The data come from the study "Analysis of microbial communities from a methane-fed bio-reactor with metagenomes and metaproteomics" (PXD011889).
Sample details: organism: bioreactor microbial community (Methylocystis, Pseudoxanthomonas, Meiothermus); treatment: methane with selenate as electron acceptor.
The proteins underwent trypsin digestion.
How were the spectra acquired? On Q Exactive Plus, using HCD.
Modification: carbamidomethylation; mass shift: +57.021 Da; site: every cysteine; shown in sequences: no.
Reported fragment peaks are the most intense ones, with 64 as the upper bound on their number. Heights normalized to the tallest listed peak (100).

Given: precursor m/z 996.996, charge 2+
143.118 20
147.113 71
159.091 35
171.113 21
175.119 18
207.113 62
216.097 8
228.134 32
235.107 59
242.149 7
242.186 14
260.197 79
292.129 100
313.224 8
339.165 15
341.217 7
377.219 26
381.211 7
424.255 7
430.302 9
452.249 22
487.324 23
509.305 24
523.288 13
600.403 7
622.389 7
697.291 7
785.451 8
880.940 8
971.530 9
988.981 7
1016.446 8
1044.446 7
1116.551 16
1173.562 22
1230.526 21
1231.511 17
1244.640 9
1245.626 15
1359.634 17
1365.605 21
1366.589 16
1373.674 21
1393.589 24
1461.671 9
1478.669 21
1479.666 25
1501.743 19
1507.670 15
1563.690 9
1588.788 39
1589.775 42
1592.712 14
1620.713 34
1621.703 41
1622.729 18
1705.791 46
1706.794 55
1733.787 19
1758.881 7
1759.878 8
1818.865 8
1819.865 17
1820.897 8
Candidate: YAGLSQECLWYIGGIIK with a sodium ion in place of a proton (+21.982 Da); the site is not settled (very likely)
Neutral mass: 1991.977 Da
Interpreted peaks: b3 = 292.129; y2 = 260.197; y1 = 147.113; a2 = 207.113; b2 = 235.107; a15 13C = 1706.794; a15 = 1705.791; b14 13C = 1621.703; y13 = 1588.788; imm. W = 159.091; b14 = 1620.713; int(IGG) = 228.134; b11 = 1393.589; y5 = 487.324; int(GL) = 171.113; b10 = 1230.526; int(GL-28) = 143.118; b15 = 1733.787; y12 = 1501.743; y2-18 = 242.186; a14 = 1592.712; b13 = 1563.690; y4 = 430.302; int(SQ) = 216.097; a9 = 1016.446; y15 13C = 1759.878; b9 = 1044.446; y6 = 600.403; int(IGGI) = 341.217; int(AGL) = 242.149; y15 = 1758.881